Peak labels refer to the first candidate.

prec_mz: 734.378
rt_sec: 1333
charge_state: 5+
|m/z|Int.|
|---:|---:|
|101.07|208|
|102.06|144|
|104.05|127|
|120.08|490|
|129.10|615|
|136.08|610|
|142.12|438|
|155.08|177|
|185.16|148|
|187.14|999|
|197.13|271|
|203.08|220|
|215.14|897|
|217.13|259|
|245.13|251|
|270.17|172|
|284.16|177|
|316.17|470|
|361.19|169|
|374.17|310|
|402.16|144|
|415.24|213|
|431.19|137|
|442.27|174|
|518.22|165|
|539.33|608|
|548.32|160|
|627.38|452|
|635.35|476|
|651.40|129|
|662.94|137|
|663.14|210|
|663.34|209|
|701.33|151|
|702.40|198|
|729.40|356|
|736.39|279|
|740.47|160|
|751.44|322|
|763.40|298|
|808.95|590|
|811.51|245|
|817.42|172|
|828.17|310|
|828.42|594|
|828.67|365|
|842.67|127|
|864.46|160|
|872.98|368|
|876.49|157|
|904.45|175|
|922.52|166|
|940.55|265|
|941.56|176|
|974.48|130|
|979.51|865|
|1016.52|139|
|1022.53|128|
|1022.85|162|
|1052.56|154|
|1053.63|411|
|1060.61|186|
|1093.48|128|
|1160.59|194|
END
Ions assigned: imm Q at 101.07, imm E at 102.06, imm M at 104.05, imm F at 120.08, y1-H2O at 129.10, imm Y at 136.08, GP internal at 155.08, a2 at 187.14, b2-H2O at 197.13, b2 at 215.14, PF-CO internal at 217.13, PF internal at 245.13, b3-H2O at 284.16, PFE internal at 374.17, y5 at 548.32, y6 at 635.35, y12^2 at 651.40, y14^2 at 751.44, y7 at 763.40, y15^2 at 808.95, y16-NH3^2 at 864.46, y16^2 at 872.98, y8 at 876.49, y17^2 at 922.52, y26^3 at 979.51, y27^3 at 1022.53, y19^2 at 1052.56, y10 at 1060.61, y21^2 at 1160.59
ID: ITSGPFEPDLYKSEMEVQDAELKALLQSSASRK - highly likely, 90%
Molecular formula: C160H259N41O55S; Monoisotopic mass: 3666.8451 Da; Source protein: Proliferation-associated protein 2G4 (PA2G4, Q9UQ80); Location: 333-365; Species: Homo sapiens; Residues whose order the peaks leave open: I1-T2, S3-F6, P8-K12, S13-E14, M15-E16, A20-E21, L22-K23, A24-L25, S29-K33

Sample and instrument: Sample from Homo sapiens. Peptides were generated by digestion with trypsin. MS2 fragmentation method: HCD.